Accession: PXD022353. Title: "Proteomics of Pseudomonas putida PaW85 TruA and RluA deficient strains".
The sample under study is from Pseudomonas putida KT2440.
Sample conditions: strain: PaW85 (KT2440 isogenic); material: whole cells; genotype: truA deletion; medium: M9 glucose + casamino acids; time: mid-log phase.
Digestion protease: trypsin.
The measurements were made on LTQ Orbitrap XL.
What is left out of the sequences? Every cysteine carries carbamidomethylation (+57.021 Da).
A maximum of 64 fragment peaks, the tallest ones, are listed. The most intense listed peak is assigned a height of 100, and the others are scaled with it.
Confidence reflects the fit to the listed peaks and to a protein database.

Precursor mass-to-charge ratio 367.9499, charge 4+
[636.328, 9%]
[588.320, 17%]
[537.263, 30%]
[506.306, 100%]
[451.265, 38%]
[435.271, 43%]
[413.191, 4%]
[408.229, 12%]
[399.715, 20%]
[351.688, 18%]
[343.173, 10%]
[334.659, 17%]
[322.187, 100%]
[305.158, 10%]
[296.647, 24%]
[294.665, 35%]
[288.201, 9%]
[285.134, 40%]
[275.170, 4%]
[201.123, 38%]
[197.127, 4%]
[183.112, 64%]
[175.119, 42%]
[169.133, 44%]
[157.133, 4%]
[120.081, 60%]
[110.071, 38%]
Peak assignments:
F immonium 120.081
y1 175.119
b2 285.134
y3 451.265
H immonium 110.071
y4(2+) 294.665
y6-17(2+) 399.715
y5(2+) 351.688
y4 588.320
y6(2+) 408.229
y5-17(2+) 343.173
b5-18 636.328
y2 288.201
b3 413.191
Proposed peptide: FHQQLLNHYLR
Match confidence: secure
Modified residues: none
Monoisotopic mass: 1467.7735 Da
Matched intensity: 42%
Backbone bonds with an ion: 8 of 10
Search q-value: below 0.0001
From protein: NADH dehydrogenase (ndh, Q88Q70)
Protein positions: 147-157
Observed mass: 1467.770 Da